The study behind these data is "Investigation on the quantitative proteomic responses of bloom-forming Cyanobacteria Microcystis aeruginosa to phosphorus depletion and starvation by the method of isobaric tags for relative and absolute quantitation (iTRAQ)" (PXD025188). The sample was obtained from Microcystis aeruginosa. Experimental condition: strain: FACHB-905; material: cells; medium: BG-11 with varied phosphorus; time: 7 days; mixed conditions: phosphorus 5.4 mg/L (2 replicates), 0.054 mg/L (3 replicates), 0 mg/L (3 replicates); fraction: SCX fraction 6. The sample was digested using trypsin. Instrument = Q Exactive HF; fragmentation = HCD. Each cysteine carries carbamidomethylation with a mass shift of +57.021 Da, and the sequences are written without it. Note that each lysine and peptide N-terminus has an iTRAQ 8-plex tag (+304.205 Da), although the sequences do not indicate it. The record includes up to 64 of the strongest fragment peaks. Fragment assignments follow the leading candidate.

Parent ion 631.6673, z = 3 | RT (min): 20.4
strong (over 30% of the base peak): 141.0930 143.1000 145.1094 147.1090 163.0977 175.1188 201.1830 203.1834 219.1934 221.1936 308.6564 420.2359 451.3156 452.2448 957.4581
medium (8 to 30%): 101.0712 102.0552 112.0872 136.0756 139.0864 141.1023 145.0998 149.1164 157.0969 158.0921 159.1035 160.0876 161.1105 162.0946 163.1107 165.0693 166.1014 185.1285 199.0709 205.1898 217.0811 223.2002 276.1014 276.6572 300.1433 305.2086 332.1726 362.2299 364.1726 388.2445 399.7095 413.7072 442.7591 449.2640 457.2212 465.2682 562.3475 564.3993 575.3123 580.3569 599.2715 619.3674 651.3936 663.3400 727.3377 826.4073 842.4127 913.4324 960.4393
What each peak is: 451.3156 y1; 580.3569 y2; 651.3936 y3; 452.2448 b1; 727.3377 b3; 826.4073 b4; 913.4324 b5; 562.3475 y2-H2O; 575.3123 y8-NH3++; 663.3400 b3-CH4SO; 101.0712 Q immonium; 102.0552 E immonium; 305.2086 intact tag
First choice: M(ox)M(ox)QVSSELAEK
Chance of being right: 99%
Elemental formula: C65[13C]14H137N19[15N]2O27S2 | Calculated monoisotopic mass: 1891.9845 Da | Precursor error: -2.3 ppm | Matched intensity: 21% | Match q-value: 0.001 | Protein match: Nucleoside diphosphate kinase (ndk, B0JHT4) | Protein positions: 37-47 | Protein's organism: Microcystis aeruginosa | Neutral mass: 1891.980 Da